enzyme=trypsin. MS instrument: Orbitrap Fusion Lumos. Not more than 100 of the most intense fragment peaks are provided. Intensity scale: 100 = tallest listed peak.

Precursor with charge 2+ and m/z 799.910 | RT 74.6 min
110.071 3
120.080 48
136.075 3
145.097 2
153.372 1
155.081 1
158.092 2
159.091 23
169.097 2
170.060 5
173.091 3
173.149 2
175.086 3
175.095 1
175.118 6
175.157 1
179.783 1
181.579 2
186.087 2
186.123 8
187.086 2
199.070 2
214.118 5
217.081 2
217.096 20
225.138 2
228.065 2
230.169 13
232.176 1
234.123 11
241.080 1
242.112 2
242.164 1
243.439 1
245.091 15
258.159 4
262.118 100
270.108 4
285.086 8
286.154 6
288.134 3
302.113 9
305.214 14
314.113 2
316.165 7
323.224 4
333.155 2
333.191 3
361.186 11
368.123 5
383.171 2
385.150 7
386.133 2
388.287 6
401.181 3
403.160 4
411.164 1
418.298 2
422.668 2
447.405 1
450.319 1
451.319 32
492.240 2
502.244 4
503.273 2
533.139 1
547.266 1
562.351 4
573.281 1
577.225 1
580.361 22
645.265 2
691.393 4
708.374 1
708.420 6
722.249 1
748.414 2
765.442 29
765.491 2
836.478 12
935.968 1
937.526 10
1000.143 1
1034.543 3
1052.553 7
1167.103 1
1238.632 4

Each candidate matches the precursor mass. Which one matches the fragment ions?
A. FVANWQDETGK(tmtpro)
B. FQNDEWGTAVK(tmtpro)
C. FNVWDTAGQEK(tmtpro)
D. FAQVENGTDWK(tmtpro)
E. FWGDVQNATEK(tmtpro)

The peptide is FNVWDTAGQEK(tmtpro) (C). b and y ions matched: 1 for A, 1 for B, 11 for C, 1 for D and 2 for E.

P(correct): 99%
Interpreted peaks: 451.32 y_1+, 580.36 y_2+, 708.42 y_3+, 765.44 y_4+, 836.48 y_5+, 937.53 y_6+, 1052.55 y_7+, 1238.63 y_8+, 262.12 b_2+, 361.19 b_3+, 547.27 b_4+, 562.35 y_2-H2O+, 691.39 y_3-NH3+, 748.41 y_4-NH3+, 1034.54 y_7-H2O+, 245.09 b_2-NH3+, 645.27 b_5-NH3+, 234.12 a_2+, 333.19 a_3+, 145.10 int TA-CO, 155.08 int TA-H2O, 158.09 int GQ-CO, 173.09 int TA, 186.09 int GQ, 186.12 int NV-CO, 199.07 int DT-H2O, 214.12 int NV, 217.08 int DT, 258.16 int VW-CO, 286.15 int VW, 302.11 int WD, 385.15 int WDT-H2O, 401.18 int VWD, 403.16 int WDT, 120.08 immonium F, 159.09 immonium W, 305.21 intact tag